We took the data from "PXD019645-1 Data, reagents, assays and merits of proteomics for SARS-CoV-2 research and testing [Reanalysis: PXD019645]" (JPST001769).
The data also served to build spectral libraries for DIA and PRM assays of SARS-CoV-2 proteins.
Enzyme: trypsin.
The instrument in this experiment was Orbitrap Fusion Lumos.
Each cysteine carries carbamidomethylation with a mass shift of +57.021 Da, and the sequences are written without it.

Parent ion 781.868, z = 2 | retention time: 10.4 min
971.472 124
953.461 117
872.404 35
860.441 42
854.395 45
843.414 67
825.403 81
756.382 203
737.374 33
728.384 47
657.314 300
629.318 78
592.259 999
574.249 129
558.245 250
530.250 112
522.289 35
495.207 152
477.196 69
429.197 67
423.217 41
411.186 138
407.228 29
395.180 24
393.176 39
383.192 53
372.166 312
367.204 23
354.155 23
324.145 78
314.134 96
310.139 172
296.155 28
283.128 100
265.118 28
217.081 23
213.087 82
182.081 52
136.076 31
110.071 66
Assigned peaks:
182.081: y1+ +Y
283.128: y2+ +T
495.207: y4+ +PD
592.259: y5+ +P
372.166: b3+ +YAH
558.245: b4+ +W
657.314: b5+ +V
756.382: b6+ +V
843.414: b7+ +S
971.472: b8+ +Q
265.118: y2-H2O+
477.196: y4-H2O+
574.249: y5-H2O+
354.155: b3-H2O+
825.403: b7-H2O+
953.461: b8-H2O+
530.250: a4+
629.318: a5+
728.384: a6+
213.087: PD internal
217.081: DT internal
310.139: PPD internal
314.134: PDT internal
324.145: HW internal
395.180: AHW internal
411.186: PPDT internal
423.217: HWV internal
110.071: imm(H)
136.076: imm(Y)
Match: YAHWVVSQPPDTY
Match confidence: confident, 99%
Modified residues: none
Backbone bonds with an ion: 9 of 12